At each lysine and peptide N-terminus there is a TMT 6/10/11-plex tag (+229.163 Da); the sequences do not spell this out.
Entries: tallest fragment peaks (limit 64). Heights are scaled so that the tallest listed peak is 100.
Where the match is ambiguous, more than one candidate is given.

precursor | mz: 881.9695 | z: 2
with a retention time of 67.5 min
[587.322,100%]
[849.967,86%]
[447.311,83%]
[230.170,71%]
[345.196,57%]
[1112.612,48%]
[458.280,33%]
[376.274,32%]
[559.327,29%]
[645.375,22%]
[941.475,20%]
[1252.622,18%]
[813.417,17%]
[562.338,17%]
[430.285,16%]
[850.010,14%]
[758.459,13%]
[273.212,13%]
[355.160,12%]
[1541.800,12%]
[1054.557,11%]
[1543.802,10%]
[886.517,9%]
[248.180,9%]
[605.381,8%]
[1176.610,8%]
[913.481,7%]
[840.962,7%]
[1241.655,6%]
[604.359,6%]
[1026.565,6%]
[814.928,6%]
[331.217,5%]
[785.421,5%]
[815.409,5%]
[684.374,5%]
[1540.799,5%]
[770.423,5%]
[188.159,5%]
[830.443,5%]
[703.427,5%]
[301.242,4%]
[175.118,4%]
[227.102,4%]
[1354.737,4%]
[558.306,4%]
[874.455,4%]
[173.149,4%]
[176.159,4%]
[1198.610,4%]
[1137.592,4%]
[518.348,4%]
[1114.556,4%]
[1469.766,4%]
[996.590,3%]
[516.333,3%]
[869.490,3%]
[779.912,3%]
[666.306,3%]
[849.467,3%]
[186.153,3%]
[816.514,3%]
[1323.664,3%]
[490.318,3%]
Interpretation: DLEPEQLM(ox)DAK (99%)
Chemical formula: C70[13C]8H129N15[15N]2O26S; Intensity explained: 80%; Bonds covered: 10 of 10; Observed mass: 1761.924 Da; Order taken from the database: none
Fragment assignments:
mz,ion
227.102,int. EP
230.170,tag ion
345.196,b1
355.160,int. PEQ
376.274,y1
430.285,a2
447.311,y2
458.280,b2
559.327,a3
562.338,y3
587.322,b3
645.375,y4-CH4SO
684.374,b4
758.459,y5-CH4SO
785.421,a5
813.417,b5
849.967,p-CH4SO^2
886.517,y6-CH4SO
913.481,a6
941.475,b6
1026.565,a7
1054.557,b7
1112.612,y8-CH4SO
1137.592,b8-CH4SO
1176.610,y8
1241.655,y9-CH4SO
1252.622,b9-CH4SO
1323.664,b10-CH4SO
1354.737,y10-CH4SO

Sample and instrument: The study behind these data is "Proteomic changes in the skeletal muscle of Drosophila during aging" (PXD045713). Organism(s): Drosophila melanogaster. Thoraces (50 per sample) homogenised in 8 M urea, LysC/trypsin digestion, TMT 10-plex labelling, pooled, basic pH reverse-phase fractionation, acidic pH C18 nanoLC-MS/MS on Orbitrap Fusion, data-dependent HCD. The sample: run type: fraction series; strain: w1118; material: thorax (skeletal muscle), male; mixed conditions: age 1 week and 8 weeks; fraction: 2. The proteins had been digested by trypsin. The peptide ions were fragmented by HCD; the mass spectrometer was Orbitrap Fusion.